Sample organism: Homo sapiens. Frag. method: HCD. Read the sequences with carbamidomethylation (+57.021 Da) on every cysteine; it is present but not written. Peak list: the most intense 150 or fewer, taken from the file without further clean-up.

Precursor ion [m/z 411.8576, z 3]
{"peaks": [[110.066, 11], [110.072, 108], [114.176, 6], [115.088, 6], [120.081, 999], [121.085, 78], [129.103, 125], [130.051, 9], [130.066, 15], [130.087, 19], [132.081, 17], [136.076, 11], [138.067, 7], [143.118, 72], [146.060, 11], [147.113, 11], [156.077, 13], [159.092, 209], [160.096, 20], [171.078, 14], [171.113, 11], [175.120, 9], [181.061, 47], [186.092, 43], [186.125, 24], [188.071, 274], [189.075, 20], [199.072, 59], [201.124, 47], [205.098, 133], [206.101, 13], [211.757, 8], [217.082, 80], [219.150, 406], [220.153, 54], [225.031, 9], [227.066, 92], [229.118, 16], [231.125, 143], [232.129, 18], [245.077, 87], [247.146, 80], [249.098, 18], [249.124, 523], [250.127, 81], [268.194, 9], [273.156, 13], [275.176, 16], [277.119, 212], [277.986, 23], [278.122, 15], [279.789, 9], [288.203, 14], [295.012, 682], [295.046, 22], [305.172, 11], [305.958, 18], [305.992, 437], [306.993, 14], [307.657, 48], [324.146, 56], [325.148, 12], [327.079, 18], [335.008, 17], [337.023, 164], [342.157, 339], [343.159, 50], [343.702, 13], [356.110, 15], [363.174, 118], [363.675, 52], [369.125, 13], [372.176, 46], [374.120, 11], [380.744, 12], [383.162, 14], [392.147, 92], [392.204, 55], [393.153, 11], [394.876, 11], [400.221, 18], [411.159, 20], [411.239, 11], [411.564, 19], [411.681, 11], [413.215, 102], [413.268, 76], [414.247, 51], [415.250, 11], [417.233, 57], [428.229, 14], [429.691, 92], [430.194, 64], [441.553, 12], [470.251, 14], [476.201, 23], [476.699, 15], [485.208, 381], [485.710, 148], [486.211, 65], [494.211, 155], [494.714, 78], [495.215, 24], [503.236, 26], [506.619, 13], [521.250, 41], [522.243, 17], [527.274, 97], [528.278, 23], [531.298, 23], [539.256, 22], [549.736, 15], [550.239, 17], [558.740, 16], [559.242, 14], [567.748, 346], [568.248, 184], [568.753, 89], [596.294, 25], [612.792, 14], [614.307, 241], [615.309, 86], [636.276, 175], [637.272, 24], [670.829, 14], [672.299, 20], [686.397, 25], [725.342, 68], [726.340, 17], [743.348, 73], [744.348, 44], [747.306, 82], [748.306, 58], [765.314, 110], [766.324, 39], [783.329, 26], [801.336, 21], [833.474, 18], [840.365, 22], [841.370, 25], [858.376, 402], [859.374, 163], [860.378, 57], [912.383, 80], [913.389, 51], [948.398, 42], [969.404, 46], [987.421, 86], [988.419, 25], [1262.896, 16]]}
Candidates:
1. VFEDESGKHW (99%)
Chemical formula: C56H76N14O18 | Share of listed intensity explained: 64% | Cleavages seen: 9 of 9 | Species: Homo sapiens | Neutral mass: 1232.551 Da | Order not shown by the fragments: none
Assigned peaks: F immonium at 120.081, int. FE-28 at 249.124, a2 at 219.150, y7 at 858.376, y8-18^2+ at 485.208, y9^2+ at 567.748, y2 at 342.157, y5 at 614.307, int. FE at 277.119, W immonium at 159.092, y9^2+ isotope at 568.248, y7 isotope at 859.374, y8^2+ at 494.211, y8-18^2+ isotope at 485.710, y1 at 205.098, y6-18^2+ at 363.174, H immonium at 110.072, y4 at 527.274, int. ED-18 at 227.066, y7^2+ at 429.691, int. FED at 392.147, y9^2+ 2nd isotope at 568.753, int. ED at 245.077, y8 at 987.421, y5 isotope at 615.309, int. FE-28 isotope at 250.127, int. ES at 217.082, b2 at 247.146, F immonium isotope at 121.085, y8^2+ isotope at 494.714, y6 at 743.348, y6-18 at 725.342, y8-18^2+ 2nd isotope at 486.211, y7^2+ isotope at 430.194, int. ES-18 at 199.072, y7 2nd isotope at 860.378, y2-18 at 324.146, a2 isotope at 220.153, y6-18^2+ isotope at 363.675, y2 isotope at 343.159, y5^2+ at 307.657, y8-18 at 969.404, y6^2+ at 372.176, y6 isotope at 744.348, y8 isotope at 988.419, y5-18 at 596.294, y8^2+ 2nd isotope at 495.215, int. GK at 186.125, y4 isotope at 528.278, y7-18 at 840.365, W immonium isotope at 160.096, y6-18 isotope at 726.340, y9-18^2+ at 558.740, int. FE isotope at 278.122, int. EDE-18 at 356.110, y9-18^2+ isotope at 559.242, y3 at 470.251, int. SGK at 273.156, y1 isotope at 206.101, y2-18 isotope at 325.148, int. FED isotope at 393.153, int. EDE at 374.120